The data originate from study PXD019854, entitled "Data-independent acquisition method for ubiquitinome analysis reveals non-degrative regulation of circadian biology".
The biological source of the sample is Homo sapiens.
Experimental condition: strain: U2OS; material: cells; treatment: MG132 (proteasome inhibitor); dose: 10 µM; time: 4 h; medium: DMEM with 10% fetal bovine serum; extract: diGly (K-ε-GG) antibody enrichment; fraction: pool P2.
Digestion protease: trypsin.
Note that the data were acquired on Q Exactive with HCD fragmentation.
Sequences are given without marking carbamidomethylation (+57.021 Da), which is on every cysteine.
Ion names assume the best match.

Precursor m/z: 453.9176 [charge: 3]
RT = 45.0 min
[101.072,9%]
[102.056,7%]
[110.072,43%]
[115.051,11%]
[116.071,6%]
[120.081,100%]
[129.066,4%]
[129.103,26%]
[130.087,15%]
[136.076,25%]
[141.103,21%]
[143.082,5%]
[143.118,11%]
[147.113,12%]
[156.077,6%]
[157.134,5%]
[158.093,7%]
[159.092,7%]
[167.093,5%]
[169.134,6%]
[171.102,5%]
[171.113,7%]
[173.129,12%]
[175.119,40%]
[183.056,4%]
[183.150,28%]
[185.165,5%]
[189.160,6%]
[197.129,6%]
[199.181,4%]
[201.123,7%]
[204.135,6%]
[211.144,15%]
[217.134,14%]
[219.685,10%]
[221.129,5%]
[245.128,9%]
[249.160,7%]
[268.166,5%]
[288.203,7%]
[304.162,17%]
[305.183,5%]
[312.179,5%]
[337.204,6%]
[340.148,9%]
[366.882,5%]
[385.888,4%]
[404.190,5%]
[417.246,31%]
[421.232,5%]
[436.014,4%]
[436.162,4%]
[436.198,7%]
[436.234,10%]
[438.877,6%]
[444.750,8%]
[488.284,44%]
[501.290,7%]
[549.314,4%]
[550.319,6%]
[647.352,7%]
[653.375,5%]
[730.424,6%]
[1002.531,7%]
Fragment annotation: {"120.081": "immonium F", "488.284": "y4", "175.119": "y1", "417.246": "y3", "304.162": "y2", "217.134": "a2", "101.072": "immonium Q", "245.128": "b2", "158.093": "y1-NH3", "1002.531": "y8", "102.056": "immonium E", "730.424": "y5", "268.166": "internal-PIG", "421.232": "y6-NH3(2+)"}
Best match: FPIGSQK[GG]ALER (0.99)
Modified residues: a diglycine remnant of ubiquitin on K7 | Molecular formula: C60H98N18O18 | Theoretical neutral mass: 1358.7306 Da | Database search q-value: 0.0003 | Protein match: Protein moonraker (KIAA0753, Q2KHM9) | Protein positions: 394-404 | Organism: Homo sapiens | Measured neutral mass: 1358.731 Da